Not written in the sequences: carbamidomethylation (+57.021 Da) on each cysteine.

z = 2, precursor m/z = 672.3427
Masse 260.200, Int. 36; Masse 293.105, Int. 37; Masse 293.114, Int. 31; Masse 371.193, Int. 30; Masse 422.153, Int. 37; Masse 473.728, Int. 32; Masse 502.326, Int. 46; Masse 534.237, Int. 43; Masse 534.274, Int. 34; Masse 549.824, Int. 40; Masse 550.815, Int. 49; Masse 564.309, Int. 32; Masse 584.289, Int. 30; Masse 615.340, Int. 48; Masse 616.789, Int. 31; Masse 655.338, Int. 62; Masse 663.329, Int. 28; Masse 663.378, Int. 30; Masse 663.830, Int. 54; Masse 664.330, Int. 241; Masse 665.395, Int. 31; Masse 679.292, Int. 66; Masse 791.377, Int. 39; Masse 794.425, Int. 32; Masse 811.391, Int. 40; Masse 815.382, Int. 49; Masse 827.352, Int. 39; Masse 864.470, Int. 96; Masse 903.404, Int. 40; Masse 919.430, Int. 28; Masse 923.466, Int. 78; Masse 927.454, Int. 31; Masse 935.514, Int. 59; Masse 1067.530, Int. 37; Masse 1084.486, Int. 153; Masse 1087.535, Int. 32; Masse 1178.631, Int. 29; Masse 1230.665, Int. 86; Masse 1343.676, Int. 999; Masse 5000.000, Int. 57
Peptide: KEYEEYLELK (near certain)
Theoretical neutral mass: 1342.6656 Da | Error: +3.9 ppm | Intensity explained: 52% | Bond coverage: 5 of 9 | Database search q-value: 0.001 | Observed mass: 1342.671 Da | Order taken from the database: K1-Y3, L7-E8, L9-K10
Annotated peaks: y2 at 260.200; y4 at 502.326; b8-NH3++ at 534.237; parent-H2O++ at 663.329; parent-NH3++ at 663.830; y5 at 665.395; b5 at 679.292; y6 at 794.425; y7 at 923.466; b8 at 1084.486; parent at 1343.676

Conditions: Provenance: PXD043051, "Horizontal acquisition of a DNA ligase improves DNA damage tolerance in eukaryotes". The sample analysed here came from Adineta vaga. Conditions of this sample: material: whole animal soluble protein extract. The protease here was trypsin. Data acquired on timsTOF Pro.